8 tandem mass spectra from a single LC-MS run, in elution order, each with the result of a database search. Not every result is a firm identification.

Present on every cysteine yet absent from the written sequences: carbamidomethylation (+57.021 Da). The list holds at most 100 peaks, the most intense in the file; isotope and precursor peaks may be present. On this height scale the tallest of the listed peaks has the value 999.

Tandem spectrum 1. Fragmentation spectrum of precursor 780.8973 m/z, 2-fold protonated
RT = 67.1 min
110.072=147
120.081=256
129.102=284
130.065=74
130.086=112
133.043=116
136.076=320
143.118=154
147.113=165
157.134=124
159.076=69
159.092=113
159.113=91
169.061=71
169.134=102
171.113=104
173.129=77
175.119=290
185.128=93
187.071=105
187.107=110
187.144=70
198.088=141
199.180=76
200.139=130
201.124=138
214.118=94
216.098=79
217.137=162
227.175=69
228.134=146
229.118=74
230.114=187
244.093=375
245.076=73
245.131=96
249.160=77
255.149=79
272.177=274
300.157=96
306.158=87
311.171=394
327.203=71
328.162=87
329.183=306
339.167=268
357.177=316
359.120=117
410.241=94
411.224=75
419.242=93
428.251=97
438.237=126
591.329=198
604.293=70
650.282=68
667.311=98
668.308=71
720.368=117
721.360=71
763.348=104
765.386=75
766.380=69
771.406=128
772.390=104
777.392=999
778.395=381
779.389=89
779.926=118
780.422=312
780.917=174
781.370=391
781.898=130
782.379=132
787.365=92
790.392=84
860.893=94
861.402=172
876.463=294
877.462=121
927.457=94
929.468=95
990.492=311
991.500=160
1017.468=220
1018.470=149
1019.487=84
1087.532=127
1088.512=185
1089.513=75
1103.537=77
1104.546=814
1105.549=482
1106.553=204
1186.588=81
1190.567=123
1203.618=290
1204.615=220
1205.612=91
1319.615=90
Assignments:
159.076 a2+
169.061 b2-H2O+
175.119 y1+
187.071 b2+
216.098 a3+
228.134 internal-GGL
244.093 b3+
306.158 y2+
327.203 internal-LVN
328.162 internal-VNN
329.183 a4+
339.167 b4-H2O+
357.177 b4+
419.242 y3+
438.237 b5-H2O+
591.329 y5+
667.311 b7-NH3+
720.368 y6+
765.386 b8-H2O+
766.380 b8-NH3+
777.392 y7+
778.395 y7+ 13C
876.463 y8+
877.462 y8+ 13C
1104.546 y10+
1105.549 y10+ 13C
1106.553 y10+ 13C2
1186.588 y11-NH3+
1203.618 y11+
1204.615 y11+ 13C
1205.612 y11+ 13C2
Proposed peptides:
1. EGGLVNNVGETALMR via the M+1 peak	0.99
Neutral mass: 1559.780 Da (M+1 peak)
Residues the ladder does not order: E1-G2, T11-A12

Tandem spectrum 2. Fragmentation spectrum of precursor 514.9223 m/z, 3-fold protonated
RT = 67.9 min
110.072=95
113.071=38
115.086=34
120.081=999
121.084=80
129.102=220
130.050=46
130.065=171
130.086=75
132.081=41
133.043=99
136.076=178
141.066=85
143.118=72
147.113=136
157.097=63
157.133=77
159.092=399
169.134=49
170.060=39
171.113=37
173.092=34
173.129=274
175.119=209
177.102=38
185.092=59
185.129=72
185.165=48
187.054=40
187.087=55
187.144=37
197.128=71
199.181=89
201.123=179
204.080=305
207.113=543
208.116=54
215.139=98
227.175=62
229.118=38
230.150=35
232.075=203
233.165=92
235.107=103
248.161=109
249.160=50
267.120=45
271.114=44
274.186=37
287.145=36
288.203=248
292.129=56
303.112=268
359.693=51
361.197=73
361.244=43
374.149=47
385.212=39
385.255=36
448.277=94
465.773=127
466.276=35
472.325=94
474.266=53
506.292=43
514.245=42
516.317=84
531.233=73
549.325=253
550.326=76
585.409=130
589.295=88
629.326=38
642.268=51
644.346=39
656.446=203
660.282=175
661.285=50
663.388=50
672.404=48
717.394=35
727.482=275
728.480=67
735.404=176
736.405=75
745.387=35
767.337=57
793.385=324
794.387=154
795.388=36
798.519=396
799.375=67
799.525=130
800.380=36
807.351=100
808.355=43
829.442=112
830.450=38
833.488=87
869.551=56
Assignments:
120.081 imm. F
121.084 imm. F 13C
129.102 y1-H2O+
130.086 y1-NH3+
147.113 y1+
159.092 imm. W
230.150 a2+
248.161 y2+
359.693 y6-NH3++
361.244 y3+
448.277 y4+
549.325 y5+
550.326 y5+ 13C
642.268 b6-H2O+
660.282 b6+
661.285 b6+ 13C
717.394 y6-H2O+
735.404 y6+
736.405 y6+ 13C
807.351 b7+
808.355 b7+ 13C
Proposed peptides:
1. KEASDEFWTSLTK via the M+1 peak	0.99
Neutral mass: 1541.745 Da (M+1 peak)
Residues the ladder does not order: K1-E6

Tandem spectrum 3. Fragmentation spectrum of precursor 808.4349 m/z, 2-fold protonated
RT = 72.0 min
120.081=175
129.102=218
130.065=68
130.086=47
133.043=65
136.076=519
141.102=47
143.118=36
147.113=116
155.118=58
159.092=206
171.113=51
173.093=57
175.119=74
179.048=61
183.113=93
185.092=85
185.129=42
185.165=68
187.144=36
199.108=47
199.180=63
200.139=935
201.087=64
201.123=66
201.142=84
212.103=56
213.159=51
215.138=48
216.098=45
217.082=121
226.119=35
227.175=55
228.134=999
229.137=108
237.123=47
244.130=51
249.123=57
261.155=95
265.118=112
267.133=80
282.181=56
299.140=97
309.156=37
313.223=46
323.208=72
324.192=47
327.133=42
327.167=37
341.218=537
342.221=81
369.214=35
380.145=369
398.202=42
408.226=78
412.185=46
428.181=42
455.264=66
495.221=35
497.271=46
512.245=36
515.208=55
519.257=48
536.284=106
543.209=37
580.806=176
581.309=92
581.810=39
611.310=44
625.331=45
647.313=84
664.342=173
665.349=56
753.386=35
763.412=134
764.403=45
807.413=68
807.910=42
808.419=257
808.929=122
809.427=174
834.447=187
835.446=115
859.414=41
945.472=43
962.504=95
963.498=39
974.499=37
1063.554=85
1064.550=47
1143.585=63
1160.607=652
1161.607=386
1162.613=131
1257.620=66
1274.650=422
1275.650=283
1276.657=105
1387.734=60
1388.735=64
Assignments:
120.081 imm. F
129.102 y1-H2O+
130.086 y1-NH3+
143.118 internal-AV-CO
147.113 y1+
171.113 internal-AV
199.108 internal-PT
199.180 internal-LI-CO
200.139 a2+
201.142 a2+ 13C
212.103 internal-NP
227.175 internal-LI
228.134 b2+
229.137 b2+ 13C
244.130 y2-NH3+
261.155 y2+
309.156 internal-PTQ-H2O
313.223 a3+
323.208 b3-H2O+
324.192 b3-NH3+
327.167 internal-PTQ
341.218 b3+
342.221 b3+ 13C
398.202 internal-PTQA
408.226 y3+
455.264 b4+
497.271 internal-PTQAV
519.257 y4-NH3+
536.284 y4+
580.806 y10++
581.309 y10++ 13C
581.810 y10++ 13C2
625.331 internal-PTQAVQ
647.313 y5-NH3+
664.342 y5+
665.349 y5+ 13C
763.412 y6+
834.447 y7+
835.446 y7+ 13C
945.472 y8-NH3+
962.504 y8+
1063.554 y9+
1064.550 y9+ 13C
1143.585 y10-NH3+
1160.607 y10+
1161.607 y10+ 13C
1162.613 y10+ 13C2
1257.620 y11-NH3+
1274.650 y11+
1275.650 y11+ 13C
1276.657 y11+ 13C2
1387.734 y12+
1388.735 y12+ 13C
Proposed peptides:
1. NLINPTQAVQQFNK via the M+1 peak	0.99
Neutral mass: 1614.855 Da (M+1 peak)
Residues the ladder does not order: N1-L2

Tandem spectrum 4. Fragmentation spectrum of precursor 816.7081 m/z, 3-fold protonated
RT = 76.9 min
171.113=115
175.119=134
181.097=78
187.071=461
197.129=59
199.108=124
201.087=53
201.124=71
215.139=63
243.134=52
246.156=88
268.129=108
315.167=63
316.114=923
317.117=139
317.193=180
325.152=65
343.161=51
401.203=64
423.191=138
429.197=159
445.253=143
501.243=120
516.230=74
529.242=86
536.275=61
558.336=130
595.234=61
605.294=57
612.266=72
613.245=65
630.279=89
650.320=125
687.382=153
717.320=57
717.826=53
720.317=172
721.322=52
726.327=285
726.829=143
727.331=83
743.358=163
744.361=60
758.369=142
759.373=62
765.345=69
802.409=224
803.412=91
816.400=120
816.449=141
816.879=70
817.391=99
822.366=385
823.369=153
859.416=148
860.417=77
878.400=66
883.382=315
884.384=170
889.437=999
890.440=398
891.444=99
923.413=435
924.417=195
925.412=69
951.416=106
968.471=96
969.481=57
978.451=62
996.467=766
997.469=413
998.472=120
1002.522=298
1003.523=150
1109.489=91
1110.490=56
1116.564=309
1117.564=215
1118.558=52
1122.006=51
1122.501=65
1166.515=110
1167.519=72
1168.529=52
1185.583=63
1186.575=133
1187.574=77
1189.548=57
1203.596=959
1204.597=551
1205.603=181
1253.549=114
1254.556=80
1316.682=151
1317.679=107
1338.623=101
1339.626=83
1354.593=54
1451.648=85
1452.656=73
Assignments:
343.161 internal-DNI
423.191 y3+
529.242 internal-PTSGW
536.275 y4+
605.294 b5+
650.320 y5+
717.320 y13-H2O++
717.826 y13-H2O++ 13C
720.317 b6+
721.322 b6+ 13C
726.327 y13++
726.829 y13++ 13C
727.331 y13++ 13C2
758.369 y7-CH4SO+
759.373 y7-CH4SO+ 13C
765.345 y6+
822.366 y7+
823.369 y7+ 13C
859.416 y8-CH4SO+
860.417 y8-CH4SO+ 13C
883.382 b7+
884.384 b7+ 13C
923.413 y8+
924.417 y8+ 13C
968.471 a8+
969.481 a8+ 13C
978.451 b8-H2O+
996.467 b8+
997.469 b8+ 13C
998.472 b8+ 13C2
1109.489 y9+
1110.490 y9+ 13C
1166.515 y10+
1167.519 y10+ 13C
1168.529 y10+ 13C2
1189.548 y11-CH4SO+
1253.549 y11+
1254.556 y11+ 13C
1338.623 b12+
1339.626 b12+ 13C
1354.593 y12+
1451.648 y13+
1452.656 y13+ 13C
Proposed peptides:
1. KAEEFDYIPTSGWTGDNIM[+15.9949]EK via the M+1 peak	0.99
Neutral mass: 2447.102 Da (M+1 peak)
Residues the ladder does not order: K1-F5, M19-K21

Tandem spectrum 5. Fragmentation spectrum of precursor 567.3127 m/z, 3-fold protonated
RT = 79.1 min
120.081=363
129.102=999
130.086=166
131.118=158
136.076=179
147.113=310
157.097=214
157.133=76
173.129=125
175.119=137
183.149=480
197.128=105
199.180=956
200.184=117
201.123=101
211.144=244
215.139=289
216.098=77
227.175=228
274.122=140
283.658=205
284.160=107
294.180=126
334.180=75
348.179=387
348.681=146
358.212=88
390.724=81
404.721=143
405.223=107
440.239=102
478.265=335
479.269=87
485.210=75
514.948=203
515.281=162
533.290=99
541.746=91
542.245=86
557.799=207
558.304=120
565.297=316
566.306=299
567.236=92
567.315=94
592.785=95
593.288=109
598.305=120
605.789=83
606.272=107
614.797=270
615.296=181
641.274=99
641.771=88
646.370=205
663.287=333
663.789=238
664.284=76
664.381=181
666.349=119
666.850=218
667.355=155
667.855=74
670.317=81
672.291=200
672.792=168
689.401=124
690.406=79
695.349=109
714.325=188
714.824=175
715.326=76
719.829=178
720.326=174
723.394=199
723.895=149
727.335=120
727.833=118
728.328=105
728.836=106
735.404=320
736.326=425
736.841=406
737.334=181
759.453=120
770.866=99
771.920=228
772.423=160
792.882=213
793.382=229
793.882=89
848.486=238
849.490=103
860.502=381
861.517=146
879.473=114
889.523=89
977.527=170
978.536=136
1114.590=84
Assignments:
120.081 imm. F
129.102 a2+
130.086 y1-NH3+
147.113 y1+
157.097 b2+
284.160 internal-VSP
294.180 y2+
358.212 internal-PLF
478.265 y4+
479.269 y4+ 13C
514.948 y14+++
515.281 y14+++ 13C
557.799 y10++
558.304 y10++ 13C
565.297 y5+
566.306 internal-PLFAH
567.315 internal-PLFAH 13C
666.850 y12++
667.355 y12++ 13C
667.855 y12++ 13C2
695.349 internal-PLFAHE
723.394 y13++
723.895 y13++ 13C
735.404 y7+
771.920 y14++
772.423 y14++ 13C
848.486 y8+
849.490 y8+ 13C
977.527 y9+
978.536 y9+ 13C
1114.590 y10+
Proposed peptides:
1. GVPLFAHELAVSPSFK via the M+1 peak	0.99
Neutral mass: 1698.916 Da (M+1 peak)
Residues the ladder does not order: G1-V2, F5-A6, A10-V11, P13-S14

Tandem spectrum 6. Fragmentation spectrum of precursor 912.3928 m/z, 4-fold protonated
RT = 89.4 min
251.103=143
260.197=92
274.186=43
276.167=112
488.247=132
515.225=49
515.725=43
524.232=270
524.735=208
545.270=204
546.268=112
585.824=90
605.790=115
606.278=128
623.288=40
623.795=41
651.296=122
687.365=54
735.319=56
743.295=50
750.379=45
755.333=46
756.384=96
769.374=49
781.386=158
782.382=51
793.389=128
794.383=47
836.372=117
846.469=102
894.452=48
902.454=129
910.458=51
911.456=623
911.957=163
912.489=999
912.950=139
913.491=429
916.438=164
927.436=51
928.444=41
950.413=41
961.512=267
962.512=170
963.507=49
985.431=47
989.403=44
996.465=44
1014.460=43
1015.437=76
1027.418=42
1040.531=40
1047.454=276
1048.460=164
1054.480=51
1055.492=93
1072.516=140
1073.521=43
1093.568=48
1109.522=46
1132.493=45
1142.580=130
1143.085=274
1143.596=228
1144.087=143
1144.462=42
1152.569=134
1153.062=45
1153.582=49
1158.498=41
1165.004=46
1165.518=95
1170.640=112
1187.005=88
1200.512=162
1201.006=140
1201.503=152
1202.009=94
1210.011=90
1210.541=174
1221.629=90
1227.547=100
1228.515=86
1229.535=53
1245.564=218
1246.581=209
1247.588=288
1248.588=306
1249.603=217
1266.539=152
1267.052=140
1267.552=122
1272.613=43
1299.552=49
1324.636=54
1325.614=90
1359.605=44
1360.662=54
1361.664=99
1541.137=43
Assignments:
515.225 y10-H2O++
515.725 y10-H2O++ 13C
524.232 y10++
524.735 y10++ 13C
606.278 y6+
623.288 y12++
623.795 y12++ 13C
735.319 y7+
836.372 y8+
950.413 y9+
985.431 y19-H2O++
1047.454 y10+
1048.460 y10+ 13C
1165.004 y23-NH3++
1200.512 b22++
1201.006 b22++ 13C
1201.503 b22++ 13C2
1202.009 b22++ 13C3
1227.547 y12-H2O+
1228.515 b10+
1245.564 y12+
1266.539 y25++
1299.552 b24++
Proposed peptides:
1. SKDLYDMEMDASSALMGSHCGLPTPNTEGDASEK via the M+2 peak	0.60
Neutral mass: 3645.542 Da (M+2 peak)

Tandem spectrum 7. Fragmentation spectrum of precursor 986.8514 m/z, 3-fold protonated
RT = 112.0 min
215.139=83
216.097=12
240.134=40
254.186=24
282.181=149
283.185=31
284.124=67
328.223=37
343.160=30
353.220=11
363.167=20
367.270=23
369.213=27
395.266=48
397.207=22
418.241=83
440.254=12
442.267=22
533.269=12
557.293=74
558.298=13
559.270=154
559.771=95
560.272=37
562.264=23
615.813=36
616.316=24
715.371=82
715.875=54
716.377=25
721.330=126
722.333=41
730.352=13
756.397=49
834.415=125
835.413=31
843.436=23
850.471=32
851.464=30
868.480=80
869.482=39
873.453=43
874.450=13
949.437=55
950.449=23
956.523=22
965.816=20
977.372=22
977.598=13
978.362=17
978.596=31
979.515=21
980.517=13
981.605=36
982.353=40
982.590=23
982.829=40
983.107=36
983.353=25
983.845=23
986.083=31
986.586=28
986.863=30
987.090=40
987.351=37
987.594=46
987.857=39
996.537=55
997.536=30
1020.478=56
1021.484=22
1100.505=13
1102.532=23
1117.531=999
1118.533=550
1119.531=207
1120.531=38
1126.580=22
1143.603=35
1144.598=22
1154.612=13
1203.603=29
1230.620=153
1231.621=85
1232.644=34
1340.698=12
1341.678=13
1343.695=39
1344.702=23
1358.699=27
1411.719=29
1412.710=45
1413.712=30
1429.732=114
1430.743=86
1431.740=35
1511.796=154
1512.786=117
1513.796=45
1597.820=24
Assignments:
215.139 b2+
216.097 internal-SQ
282.181 internal-LPA
283.185 internal-LPA 13C
284.124 internal-PAD
328.223 b3+
343.160 internal-LND
363.167 internal-QFS
369.213 internal-AP[+15.9949]AL
395.266 internal-ALLP
397.207 internal-LPAD
418.241 y4+
440.254 internal-PTIQ
442.267 b4+
533.269 y5+
557.293 b5+
558.298 b5+ 13C
559.270 y11++
559.771 y11++ 13C
560.272 y11++ 13C2
615.813 y12++
616.316 y12++ 13C
721.330 y7+
722.333 y7+ 13C
834.415 y8+
835.413 y8+ 13C
850.471 b8-H2O+
868.480 b8+
869.482 b8+ 13C
949.437 y9+
950.449 y9+ 13C
979.515 b9-NH3+
980.517 b9-NH3+ 13C
996.537 b9+
997.536 b9+ 13C
1020.478 y10+
1021.484 y10+ 13C
1100.505 y11-NH3+
1117.531 y11+
1118.533 y11+ 13C
1119.531 y11+ 13C2
1120.531 y11+ 13C3
1126.580 b10-NH3+
1143.603 b10+
1144.598 b10+ 13C
1341.678 b12-NH3+
1343.695 y13+
1344.702 y13+ 13C
1358.699 b12+
1411.719 b13-H2O+
1412.710 b13-NH3+
1413.712 b13-NH3+ 13C
1429.732 b13+
1430.743 b13+ 13C
1431.740 b13+ 13C2
Proposed peptides:
1. TLLNDPTIQFSQAP[+15.9949]ALLPADIGMDAATR via the M+2 peak	0.90
Neutral mass: 2957.532 Da (M+2 peak)
Residues the ladder does not order: T1-L2, P6-I8, S11-Q12, P14-A15, G22-M23, A25-R28

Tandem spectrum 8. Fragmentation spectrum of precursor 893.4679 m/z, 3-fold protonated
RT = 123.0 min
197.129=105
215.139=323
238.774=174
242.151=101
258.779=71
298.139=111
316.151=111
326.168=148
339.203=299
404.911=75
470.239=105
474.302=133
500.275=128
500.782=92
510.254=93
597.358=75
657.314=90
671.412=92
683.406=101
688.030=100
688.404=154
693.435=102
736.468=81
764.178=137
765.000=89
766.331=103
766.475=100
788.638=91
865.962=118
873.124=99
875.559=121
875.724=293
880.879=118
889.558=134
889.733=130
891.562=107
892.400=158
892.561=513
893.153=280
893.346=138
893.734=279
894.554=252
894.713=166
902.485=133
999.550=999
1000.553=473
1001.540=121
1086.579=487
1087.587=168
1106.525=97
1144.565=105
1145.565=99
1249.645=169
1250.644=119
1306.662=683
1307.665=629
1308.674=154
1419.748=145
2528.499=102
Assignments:
215.139 a2+
242.151 internal-LQ
326.168 b3-H2O+
339.203 internal-PLQ
474.302 y4+
500.275 y9++
657.314 b6-H2O+
688.404 y6+
902.485 y8+
999.550 y9+
1000.553 y9+ 13C
1001.540 y18++
1086.579 y10+
1087.587 y10+ 13C
1144.565 b10+
1145.565 b10+ 13C
1249.645 y11+
1250.644 y11+ 13C
1306.662 y12+
1307.665 y12+ 13C
1308.674 y12+ 13C2
1419.748 y13+
Proposed peptides:
1. EITTTEMPLQLLGYSPDVVDLVSR via the M+2 peak	0.90
Neutral mass: 2677.382 Da (M+2 peak)
Residues the ladder does not order: E1-E6, M7-Q10, D17-V18, V19-D20, L21-R24

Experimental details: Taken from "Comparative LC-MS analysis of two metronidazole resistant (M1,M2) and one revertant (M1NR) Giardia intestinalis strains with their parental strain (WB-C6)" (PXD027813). Sample: Giardia lamblia ATCC 50803. Proteomic comparison of two UV-mutagenesis-derived, in vitro selected metronidazole-resistant Giardia intestinalis lines (M1, M2) and a spontaneous sensitive revertant (M1NR) with their parental line WB-C6, to find changes underlying metronidazole resistance. Four replicates per line were grown without metronidazole; M1 was also grown with 20 µM metronidazole. Recorded for this sample: material: trophozoite cells; medium: TYI-S-33; strain: WB-C6; genotype: parental, metronidazole sensitive. The proteins were cleaved with trypsin. Precursors were fragmented using HCD; instrument: Q Exactive Plus.